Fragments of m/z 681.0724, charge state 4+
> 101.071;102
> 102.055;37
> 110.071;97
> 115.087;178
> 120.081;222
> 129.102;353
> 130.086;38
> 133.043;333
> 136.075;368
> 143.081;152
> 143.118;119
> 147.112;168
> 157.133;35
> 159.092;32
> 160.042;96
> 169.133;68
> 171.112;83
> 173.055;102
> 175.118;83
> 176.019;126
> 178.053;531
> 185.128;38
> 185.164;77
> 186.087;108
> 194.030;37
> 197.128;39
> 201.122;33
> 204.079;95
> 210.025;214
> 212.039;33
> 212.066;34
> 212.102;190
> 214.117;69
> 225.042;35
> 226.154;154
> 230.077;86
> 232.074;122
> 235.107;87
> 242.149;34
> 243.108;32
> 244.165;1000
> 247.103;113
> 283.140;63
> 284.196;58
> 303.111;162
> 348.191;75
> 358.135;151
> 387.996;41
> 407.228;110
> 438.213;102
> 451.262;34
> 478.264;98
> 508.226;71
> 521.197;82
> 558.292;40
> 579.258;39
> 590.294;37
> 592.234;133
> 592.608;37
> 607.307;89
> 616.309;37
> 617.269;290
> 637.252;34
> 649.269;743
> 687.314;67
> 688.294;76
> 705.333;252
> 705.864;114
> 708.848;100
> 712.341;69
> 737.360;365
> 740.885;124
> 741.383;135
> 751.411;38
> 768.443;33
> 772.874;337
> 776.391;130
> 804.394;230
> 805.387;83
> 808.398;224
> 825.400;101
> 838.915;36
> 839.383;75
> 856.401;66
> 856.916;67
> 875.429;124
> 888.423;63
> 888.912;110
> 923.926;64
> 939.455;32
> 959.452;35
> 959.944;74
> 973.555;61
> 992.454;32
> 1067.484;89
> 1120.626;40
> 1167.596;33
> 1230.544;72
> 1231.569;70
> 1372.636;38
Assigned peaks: y1 (147.11), y2 (244.17), y3 (407.23), y4 (478.26), y5 (607.31), y11^2+ (616.31), y13^2+ (708.85), y14^2+ (737.36), y15^2+ (772.87), y16^2+ (808.40), y17^3+ (592.61), y18^2+ (923.93), y19^2+ (959.45), b2 (173.06), b3 (230.08), b4 (358.14), b5 (521.20), b6 (592.23), b8 (804.39), b9 (875.43), y1-H2O (129.10), y1-NH3 (130.09), y2-H2O (226.15), b3-H2O (212.07), b7-H2O (687.31), b7-NH3 (688.29), b13-H2O (1230.54), a8 (776.39), internal AGG (186.09), internal VAA (242.15), internal GGQ (243.11), internal ALV (284.20), internal AAC(cam) (303.11), internal YAL (348.19), Q immonium (101.07), E immonium (102.06), H immonium (110.07), C(cam) immonium (133.04), Y immonium (136.08)
Peptide candidates:
- DGGQYALVAAC(cam)AAGGQGHAM(ox)IVEAYPK 0.99
Mods: carbamidomethylation on C11 and oxidation on M20
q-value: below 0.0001
From protein: Trifunctional enzyme subunit beta, mitochondrial (Hadhb, Q99JY0)
Species: Mus musculus
Stretches of unproven order: D1-G2, L7-V8, G15-Q16, G17-V22

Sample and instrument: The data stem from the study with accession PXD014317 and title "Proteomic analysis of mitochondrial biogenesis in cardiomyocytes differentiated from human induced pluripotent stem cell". Species in the dataset: Homo sapiens and Mus musculus. Experimental condition: material: heart; time: adult (90 days); extract: mitochondria-enriched protein extract. Protein digestion was performed with trypsin. Instrument = Q Exactive.